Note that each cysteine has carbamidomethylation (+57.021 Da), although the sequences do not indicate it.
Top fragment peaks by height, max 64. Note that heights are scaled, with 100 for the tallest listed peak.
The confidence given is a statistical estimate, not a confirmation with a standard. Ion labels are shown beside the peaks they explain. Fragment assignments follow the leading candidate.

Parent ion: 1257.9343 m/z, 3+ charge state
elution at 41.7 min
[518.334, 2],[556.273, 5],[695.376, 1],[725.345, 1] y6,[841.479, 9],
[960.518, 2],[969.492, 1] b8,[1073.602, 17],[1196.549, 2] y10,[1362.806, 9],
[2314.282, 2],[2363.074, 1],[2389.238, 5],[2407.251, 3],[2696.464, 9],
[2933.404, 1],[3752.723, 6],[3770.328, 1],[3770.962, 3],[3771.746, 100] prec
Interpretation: NQIHLFSEPQFQGQSQSFEETIDQIDDSFQTK
Confidence: 60%

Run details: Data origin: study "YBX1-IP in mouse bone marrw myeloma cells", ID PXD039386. Taxonomy: Mus musculus. The sample: material: bone marrow myeloma cells; treatment: immunoprecipitation with anti-YBX1 antibody; extract: YBX1 immunoprecipitate, in-gel trypsin digest. Proteins were digested with trypsin. How were the spectra acquired? On Q Exactive HF, using CID.